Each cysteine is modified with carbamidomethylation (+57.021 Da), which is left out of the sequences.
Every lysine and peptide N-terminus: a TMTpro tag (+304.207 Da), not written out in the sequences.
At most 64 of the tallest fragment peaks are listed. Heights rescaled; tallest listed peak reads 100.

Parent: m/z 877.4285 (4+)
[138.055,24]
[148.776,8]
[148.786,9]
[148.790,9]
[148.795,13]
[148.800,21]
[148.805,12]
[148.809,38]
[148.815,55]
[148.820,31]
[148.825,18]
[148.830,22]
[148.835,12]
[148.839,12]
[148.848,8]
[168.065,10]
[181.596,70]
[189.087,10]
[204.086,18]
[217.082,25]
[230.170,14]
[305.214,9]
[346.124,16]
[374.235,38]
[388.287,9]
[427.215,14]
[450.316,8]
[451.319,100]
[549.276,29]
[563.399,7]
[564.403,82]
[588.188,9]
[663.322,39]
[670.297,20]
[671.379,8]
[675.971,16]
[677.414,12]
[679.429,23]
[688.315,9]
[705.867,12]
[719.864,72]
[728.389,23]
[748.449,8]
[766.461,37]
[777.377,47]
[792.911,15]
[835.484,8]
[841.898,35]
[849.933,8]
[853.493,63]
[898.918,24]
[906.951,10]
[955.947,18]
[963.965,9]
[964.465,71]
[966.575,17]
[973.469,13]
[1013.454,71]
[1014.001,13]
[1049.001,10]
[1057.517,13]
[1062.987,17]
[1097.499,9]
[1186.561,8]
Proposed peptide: S[+79.9663]PQRPFPMIDENNDVSEEALSSDIK
Posterior probability: 99%
Elemental formula: C135[13C]14H239N34[15N]4O54PS | Monoisotopic mass: 3505.6933 Da | Explained intensity: 62% | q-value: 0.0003
Labelled peaks: internal-SE-28 189.09 | internal-SE 217.08 | tag ion 305.21 | internal-SEE 346.12 | b4^2 427.22 | y1 451.32 | b6^2 549.28 | y2 564.40 | b8^2 663.32 | y3 679.43 | b9^2 719.86 | b10-98^2 728.39 | y4-18 748.45 | y4 766.46 | b10^2 777.38 | b11-98^2 792.91 | y5-18 835.48 | b11^2 841.90 | b12-98^2 849.93 | y5 853.49 | b12^2 898.92 | b13-98^2 906.95 | b13^2 955.95 | b14-98^2 964.47 | y6 966.58 | b14^2 1013.45 | b15-98^2 1014.00 | b16-98^2 1057.52 | b15^2 1062.99 | b16-18^2 1097.50 | b18-98^2 1186.56

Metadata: Sample from Mus musculus. Experimental condition: strain: Collaborative Cross strains (mixed in multiplex); material: heart; treatment: fasted 6 hours; extract: Fe-NTA phosphopeptide enrichment; multiplexed samples: male and female mice of 58 Collaborative Cross strains plus pooled reference. Proteolysis: trypsin. Fragmentation used: HCD.